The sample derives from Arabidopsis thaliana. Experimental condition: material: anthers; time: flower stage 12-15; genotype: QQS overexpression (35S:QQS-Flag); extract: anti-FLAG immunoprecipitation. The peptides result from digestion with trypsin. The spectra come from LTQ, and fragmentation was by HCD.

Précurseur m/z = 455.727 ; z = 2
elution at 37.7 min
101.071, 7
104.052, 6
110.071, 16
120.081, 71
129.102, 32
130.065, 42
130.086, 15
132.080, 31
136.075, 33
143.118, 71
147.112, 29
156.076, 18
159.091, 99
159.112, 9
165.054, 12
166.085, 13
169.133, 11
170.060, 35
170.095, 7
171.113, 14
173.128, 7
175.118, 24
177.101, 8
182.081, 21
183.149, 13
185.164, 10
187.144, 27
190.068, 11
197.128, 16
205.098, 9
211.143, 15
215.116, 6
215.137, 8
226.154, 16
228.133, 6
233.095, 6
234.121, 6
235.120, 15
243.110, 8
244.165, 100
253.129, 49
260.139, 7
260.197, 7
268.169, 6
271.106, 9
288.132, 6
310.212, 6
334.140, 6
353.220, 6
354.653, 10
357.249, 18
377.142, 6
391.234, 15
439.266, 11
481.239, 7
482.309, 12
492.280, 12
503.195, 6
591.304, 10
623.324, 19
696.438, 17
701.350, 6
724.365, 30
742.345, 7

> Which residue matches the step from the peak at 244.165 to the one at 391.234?
The spacing comes out at 147.069. That corresponds to phenylalanine (F), residue mass 147.068.

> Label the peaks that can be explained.
147.112: y(1)
244.165: y(2)
391.234: y(3)
492.280: y(4)
623.324: y(5)
724.365: y(6)
288.132: b(2)
129.102: y(1)-H2O
130.086: y(1)-NH3
226.154: y(2)-H2O
260.139: a(2)
334.140: int. TMT
104.052: imm(M)
120.081: imm(F)
159.091: imm(W)

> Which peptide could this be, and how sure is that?
WTMTFPK [very strong]

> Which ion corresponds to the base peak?
At m/z 244.165: y(2), corresponding to the last 2 residues (PK), charge 1+.

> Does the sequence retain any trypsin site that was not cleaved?
Zero.

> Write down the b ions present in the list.
b2.